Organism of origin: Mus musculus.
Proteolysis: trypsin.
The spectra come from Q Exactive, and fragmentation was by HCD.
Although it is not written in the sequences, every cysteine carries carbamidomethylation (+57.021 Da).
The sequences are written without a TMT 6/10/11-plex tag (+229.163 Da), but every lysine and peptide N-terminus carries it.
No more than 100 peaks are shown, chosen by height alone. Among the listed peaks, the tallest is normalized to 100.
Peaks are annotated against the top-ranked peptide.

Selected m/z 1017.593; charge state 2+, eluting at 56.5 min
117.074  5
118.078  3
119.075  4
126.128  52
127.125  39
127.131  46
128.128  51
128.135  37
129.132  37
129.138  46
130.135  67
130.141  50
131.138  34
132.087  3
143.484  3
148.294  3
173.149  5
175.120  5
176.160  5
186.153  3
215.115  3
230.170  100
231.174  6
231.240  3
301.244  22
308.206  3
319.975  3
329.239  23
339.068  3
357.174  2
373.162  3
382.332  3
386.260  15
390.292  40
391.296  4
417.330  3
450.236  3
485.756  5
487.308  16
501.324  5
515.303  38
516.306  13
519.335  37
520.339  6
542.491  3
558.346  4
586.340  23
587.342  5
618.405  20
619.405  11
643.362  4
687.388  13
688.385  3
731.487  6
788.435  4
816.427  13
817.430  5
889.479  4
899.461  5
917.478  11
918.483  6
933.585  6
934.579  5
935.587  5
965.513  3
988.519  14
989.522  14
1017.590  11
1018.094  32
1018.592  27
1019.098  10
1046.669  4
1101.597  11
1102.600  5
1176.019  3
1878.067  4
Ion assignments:
| m/z | ion |
|---|---|
| 519.335 | y2+ |
| 618.405 | y3+ |
| 731.487 | y4+ |
| 933.585 | y6+ |
| 1046.669 | y7+ |
| 329.239 | b1+ |
| 386.260 | b2+ |
| 515.303 | b3+ |
| 586.340 | b4+ |
| 687.388 | b5+ |
| 816.427 | b6+ |
| 917.478 | b7+ |
| 988.519 | b8+ |
| 1101.597 | b9+ |
| 501.324 | y2-H2O+ |
| 899.461 | b7-H2O+ |
| 301.244 | a1+ |
| 487.308 | a3+ |
| 558.346 | a4+ |
| 788.435 | a6+ |
| 889.479 | a7+ |
| 1017.590 | parent++ |
| 230.170 | whole tag |
| 126.128 | reporter |
| 127.125 | reporter |
| 127.131 | reporter |
| 128.128 | reporter |
| 128.135 | reporter |
| 129.132 | reporter |
| 129.138 | reporter |
| 130.135 | reporter |
| 130.141 | reporter |
| 131.138 | reporter |
| 231.174 | whole tag isotope |
| 516.306 | b3+ isotope |
| 520.339 | y2+ isotope |
| 587.342 | b4+ isotope |
| 619.405 | y3+ isotope |
| 817.430 | b6+ isotope |
| 918.483 | b7+ isotope |
| 989.522 | b8+ isotope |
| 1102.600 | b9+ isotope |
Best candidate: VGEATETALTTLVE[Methyl]K 0.90
Mods: methylation on E14; Molecular formula: C84[13C]8H158N18[15N]2O30; Share of listed intensity explained: 81%; Taxon: Mus musculus; Residues whose order the peaks leave open: E14-K15